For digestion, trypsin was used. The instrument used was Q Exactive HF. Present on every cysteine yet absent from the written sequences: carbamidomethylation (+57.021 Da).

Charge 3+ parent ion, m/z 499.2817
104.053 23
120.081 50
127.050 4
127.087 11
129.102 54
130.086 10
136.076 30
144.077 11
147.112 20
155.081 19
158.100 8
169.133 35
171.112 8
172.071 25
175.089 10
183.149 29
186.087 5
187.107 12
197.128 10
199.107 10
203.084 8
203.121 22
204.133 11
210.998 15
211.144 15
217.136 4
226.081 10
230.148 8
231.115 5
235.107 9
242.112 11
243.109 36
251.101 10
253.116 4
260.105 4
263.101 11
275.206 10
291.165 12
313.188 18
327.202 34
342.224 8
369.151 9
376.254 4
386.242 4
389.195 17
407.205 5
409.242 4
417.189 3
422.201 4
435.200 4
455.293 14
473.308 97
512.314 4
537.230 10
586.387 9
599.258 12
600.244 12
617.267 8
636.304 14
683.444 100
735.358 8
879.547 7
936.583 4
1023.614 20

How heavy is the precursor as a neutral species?
1494.823 Da, i.e. (m/z − 1.00728) × 3.

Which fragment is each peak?
immonium M at 104.053, GP-CO internal at 127.087, y1-H2O at 129.102, y1-NH3 at 130.086, a2 at 144.077, y1 at 147.112, GP internal at 155.081, PV-CO internal at 169.133, PT-CO internal at 171.112, b2 at 172.071, AM-CO internal at 175.089, PL-CO internal at 183.149, VS internal at 187.107, PV internal at 197.128, PT internal at 199.107, AM internal at 203.084, MV-CO internal at 203.121, PL internal at 211.144, b3-NH3 at 226.081, TK internal at 230.148, MV internal at 231.115, SGP internal at 242.112, b3 at 243.109, GAM internal at 260.105, y2 at 275.206, PTK internal at 327.202, y6++ at 342.224, y3 at 376.254, PLPT internal at 409.242, y4-H2O at 455.293, y4 at 473.308, y10++ at 512.314, y5 at 586.387, b7-H2O at 599.258, b7-NH3 at 600.244, b7 at 617.267, y6 at 683.444, y9 at 936.583, y10 at 1023.614

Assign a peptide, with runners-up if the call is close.
NGAMVSGPVPLPTKK
P(correct): 0.99

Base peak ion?
The peak at m/z 683.444 comes from y6, that is, the last 6 residues (PLPTKK), charge 1+.